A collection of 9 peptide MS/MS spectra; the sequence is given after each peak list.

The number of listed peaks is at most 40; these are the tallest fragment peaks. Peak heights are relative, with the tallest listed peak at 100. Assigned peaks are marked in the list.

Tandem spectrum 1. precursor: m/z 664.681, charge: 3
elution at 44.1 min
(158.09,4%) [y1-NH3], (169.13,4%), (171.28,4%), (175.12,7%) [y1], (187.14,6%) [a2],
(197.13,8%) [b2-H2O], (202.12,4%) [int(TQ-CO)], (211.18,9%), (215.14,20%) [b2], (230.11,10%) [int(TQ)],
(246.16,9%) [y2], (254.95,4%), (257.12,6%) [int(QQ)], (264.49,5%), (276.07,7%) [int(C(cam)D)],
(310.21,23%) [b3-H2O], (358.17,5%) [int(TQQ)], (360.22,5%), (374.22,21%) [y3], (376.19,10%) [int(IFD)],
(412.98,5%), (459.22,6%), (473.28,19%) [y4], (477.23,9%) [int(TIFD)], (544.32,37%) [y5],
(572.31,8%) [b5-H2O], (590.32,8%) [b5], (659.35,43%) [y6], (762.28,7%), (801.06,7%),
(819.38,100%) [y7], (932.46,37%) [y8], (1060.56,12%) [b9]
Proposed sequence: LTIFDITQQIC(cam)DAVQAR (99%)
Elemental formula: C86H142N24O28S; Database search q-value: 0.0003

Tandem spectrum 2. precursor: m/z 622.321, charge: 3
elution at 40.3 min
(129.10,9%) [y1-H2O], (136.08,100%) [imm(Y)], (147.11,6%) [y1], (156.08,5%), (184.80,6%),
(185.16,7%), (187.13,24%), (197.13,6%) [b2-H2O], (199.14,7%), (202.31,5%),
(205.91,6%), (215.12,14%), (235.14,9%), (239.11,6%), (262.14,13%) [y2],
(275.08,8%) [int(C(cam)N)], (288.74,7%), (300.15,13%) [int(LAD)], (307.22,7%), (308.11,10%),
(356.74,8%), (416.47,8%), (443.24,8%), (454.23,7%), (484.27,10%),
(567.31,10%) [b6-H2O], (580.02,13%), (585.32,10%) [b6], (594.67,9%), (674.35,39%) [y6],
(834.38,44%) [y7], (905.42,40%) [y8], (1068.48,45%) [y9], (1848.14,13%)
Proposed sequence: LTLADALVYAC(cam)NQGIDK (90%)
Elemental formula: C81H133N21O27S; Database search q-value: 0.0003

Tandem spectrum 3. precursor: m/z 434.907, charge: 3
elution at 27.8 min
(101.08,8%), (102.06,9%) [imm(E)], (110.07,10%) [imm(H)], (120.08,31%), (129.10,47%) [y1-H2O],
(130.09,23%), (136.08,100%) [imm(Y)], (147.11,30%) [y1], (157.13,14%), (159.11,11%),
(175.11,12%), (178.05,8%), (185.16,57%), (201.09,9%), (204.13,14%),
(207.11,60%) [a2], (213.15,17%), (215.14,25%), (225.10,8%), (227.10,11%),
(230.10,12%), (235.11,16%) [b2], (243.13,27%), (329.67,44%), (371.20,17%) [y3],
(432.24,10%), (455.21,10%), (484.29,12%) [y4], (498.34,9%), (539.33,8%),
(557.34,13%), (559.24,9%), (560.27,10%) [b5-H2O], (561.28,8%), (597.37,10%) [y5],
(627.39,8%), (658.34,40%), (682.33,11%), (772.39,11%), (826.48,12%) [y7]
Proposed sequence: AYLETQIISHK (99%)
Elemental formula: C59H95N15O18; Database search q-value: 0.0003

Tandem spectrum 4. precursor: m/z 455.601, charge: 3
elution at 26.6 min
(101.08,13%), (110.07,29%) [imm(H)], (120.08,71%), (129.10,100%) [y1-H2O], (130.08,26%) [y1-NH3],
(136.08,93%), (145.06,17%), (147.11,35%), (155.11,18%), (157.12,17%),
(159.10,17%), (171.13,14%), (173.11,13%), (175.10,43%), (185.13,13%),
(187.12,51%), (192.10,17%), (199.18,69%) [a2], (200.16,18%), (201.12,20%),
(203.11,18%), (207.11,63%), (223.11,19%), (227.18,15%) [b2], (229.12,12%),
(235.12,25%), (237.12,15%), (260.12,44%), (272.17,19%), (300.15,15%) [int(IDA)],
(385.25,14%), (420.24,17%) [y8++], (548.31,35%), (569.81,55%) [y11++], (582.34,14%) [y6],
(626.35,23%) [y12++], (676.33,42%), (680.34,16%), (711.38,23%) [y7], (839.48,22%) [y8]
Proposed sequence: IIDAIKEAGGHIK (90%)
Elemental formula: C61H105N17O18; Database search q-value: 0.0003

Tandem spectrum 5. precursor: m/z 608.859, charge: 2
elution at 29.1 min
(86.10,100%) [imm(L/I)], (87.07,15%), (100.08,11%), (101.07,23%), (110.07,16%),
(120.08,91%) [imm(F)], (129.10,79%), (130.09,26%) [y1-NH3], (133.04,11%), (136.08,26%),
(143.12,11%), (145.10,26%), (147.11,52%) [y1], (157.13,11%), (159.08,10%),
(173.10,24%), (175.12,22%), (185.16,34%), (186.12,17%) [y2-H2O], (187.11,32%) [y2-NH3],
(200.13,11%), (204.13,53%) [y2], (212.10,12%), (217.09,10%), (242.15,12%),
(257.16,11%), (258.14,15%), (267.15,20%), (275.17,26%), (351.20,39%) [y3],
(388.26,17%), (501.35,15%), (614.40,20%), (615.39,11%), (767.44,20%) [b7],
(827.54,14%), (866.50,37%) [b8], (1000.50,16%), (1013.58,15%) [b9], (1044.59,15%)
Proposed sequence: SAERPLIVFGK (90%)
Elemental formula: C56H93N15O15; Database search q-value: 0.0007

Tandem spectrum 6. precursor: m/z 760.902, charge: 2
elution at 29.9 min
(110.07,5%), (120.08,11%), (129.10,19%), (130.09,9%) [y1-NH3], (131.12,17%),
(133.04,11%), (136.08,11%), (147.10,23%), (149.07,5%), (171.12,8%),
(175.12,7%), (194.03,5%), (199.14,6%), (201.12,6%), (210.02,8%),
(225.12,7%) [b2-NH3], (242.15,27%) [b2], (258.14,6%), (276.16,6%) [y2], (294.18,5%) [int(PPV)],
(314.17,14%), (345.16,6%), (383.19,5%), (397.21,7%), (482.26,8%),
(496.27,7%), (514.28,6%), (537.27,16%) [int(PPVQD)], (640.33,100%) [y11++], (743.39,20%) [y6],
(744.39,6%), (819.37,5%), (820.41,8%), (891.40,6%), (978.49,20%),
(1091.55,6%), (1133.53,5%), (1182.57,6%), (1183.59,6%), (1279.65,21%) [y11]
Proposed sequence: LQPPVQDPEQLEK (90%)
Elemental formula: C67H109N17O23; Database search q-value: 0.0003

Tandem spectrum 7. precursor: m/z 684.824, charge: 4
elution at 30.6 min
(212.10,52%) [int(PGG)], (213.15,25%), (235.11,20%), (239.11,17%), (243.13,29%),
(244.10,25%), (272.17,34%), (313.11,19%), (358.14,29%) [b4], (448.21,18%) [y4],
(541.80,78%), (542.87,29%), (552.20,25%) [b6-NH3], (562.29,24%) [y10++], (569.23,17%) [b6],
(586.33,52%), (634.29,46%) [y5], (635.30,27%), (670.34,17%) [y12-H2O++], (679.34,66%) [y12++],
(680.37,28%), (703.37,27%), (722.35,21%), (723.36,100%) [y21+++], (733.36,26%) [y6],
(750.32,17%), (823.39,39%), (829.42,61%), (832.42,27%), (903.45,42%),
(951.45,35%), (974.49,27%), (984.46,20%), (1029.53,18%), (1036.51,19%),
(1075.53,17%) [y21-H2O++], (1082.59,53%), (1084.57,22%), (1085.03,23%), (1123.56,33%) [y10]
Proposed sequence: AGDNPNPGGGSLENVPHGPVHVWTGDR (90%)
Elemental formula: C117H174N38O39; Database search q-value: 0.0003
Probable second peptide in the scan: HTPGTFTNQLQTSFSEPR [z=3] - b2 239.11, y2 272.17, y6 722.35, y7 823.39, y8 951.45, b9 984.46

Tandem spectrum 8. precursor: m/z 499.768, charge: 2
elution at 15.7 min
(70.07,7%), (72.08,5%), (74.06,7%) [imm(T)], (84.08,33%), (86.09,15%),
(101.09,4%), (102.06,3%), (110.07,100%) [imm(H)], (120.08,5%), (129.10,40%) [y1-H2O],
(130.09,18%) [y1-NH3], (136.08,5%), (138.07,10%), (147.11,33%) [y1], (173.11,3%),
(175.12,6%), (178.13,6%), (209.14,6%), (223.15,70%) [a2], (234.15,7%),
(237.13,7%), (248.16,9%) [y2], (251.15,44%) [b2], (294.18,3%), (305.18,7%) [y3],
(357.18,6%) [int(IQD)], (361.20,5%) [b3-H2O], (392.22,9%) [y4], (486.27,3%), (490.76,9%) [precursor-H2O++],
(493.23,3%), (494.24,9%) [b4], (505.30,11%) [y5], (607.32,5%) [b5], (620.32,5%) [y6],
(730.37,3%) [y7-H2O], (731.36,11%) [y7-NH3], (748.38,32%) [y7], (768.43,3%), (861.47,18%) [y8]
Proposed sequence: HIQDISGTK (99%)
Elemental formula: C42H71N13O15; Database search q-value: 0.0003

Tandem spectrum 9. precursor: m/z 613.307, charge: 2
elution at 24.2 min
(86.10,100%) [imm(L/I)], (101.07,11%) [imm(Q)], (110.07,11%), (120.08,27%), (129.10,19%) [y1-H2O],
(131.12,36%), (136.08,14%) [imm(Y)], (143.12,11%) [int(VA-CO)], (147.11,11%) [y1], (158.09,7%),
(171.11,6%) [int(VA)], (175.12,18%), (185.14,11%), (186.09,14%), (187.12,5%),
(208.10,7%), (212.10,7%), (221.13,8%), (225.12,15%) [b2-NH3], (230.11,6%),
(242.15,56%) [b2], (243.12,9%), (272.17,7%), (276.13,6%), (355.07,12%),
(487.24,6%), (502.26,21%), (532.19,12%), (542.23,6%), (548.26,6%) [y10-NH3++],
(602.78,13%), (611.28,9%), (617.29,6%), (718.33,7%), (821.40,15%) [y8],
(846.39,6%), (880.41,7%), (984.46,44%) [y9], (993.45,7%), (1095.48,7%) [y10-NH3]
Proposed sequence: LQYSDNSVATK (90%)
Elemental formula: C52H84N14O20; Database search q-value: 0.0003

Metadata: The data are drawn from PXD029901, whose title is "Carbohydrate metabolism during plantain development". In terms of species, the sample is from Musa AAB Group. Experimental condition: material: fruit pulp; extract: phenol extraction, ammonium acetate precipitation, tryptic digest. Protease: trypsin. These spectra were measured on Q Exactive.